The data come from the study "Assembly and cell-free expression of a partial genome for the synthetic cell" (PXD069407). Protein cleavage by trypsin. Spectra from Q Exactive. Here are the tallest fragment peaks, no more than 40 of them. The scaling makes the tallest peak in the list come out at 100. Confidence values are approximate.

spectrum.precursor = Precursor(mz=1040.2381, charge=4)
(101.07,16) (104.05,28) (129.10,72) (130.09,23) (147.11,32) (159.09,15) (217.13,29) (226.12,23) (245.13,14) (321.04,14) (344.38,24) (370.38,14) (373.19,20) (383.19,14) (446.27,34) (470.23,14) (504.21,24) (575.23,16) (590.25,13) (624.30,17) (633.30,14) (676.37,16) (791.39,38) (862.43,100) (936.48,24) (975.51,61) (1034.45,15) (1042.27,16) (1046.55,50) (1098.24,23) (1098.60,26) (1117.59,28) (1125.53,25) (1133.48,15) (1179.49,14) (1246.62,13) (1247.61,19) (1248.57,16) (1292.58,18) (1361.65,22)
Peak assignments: y1 at 147.11 | y3 at 446.27 | y5 at 676.37 | y6 at 791.39 | y7 at 862.43 | y8 at 975.51 | y9 at 1046.55 | y10 at 1117.59 | y11 at 1246.62 | y12 at 1361.65 | y20^2 at 1125.53 | b9 at 1179.49 | b10 at 1292.58 | y1-H2O at 129.10 | y1-NH3 at 130.09 | int IM-CO at 217.13 | int QP at 226.12 | int IM at 245.13 | int MLQ at 373.19 | int QPFP at 470.23 | int PQYD at 504.21 | int PFPQY at 633.30 | immonium Q at 101.07 | immonium M at 104.05 | immonium W at 159.09 | y11 iso1 at 1247.61
Best hit: VLC(gsh)GITADTIMLQPFPQYDASQVDEAALADTEWLK
Certainty: 0.25
Neutral mass: 4156.923 Da